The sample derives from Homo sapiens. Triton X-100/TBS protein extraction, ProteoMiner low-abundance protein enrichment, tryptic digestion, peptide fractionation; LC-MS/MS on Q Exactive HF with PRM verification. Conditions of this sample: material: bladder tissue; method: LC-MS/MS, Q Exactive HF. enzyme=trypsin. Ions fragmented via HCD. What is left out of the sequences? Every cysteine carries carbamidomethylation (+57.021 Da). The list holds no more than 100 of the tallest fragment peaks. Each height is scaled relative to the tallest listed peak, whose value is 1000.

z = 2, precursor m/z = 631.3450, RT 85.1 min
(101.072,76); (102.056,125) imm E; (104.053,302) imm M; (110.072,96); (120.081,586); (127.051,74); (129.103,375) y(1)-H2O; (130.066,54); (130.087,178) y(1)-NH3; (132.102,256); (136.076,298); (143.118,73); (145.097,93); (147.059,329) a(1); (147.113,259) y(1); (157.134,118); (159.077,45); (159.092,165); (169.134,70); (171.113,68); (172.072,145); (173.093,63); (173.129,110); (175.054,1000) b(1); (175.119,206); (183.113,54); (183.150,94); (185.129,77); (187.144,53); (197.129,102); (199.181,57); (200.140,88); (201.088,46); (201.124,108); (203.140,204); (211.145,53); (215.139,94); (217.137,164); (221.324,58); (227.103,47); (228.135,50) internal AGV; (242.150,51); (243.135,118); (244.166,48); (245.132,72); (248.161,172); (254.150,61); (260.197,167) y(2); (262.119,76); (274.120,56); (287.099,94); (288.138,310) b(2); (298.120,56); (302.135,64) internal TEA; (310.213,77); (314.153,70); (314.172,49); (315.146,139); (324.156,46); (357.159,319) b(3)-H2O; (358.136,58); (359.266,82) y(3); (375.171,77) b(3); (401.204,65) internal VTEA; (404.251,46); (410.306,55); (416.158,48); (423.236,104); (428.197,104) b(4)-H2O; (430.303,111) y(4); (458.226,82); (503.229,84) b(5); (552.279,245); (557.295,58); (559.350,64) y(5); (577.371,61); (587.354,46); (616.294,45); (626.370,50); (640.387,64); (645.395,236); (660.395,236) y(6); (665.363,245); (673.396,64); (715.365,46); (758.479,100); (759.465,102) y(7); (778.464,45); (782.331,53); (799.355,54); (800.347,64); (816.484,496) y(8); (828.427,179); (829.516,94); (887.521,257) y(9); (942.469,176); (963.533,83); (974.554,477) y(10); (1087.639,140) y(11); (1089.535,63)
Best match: [Carbamyl]-MLSAGVTEAVLK (99%)
Monoisotopic mass: 1260.6748 Da
From protein: Rap1 GTPase-GDP dissociation stimulator 1 (RAP1GDS1, P52306)
Position in protein: 398-409
Taxon: Homo sapiens
Observed mass: 1260.675 Da
Order taken from the database: none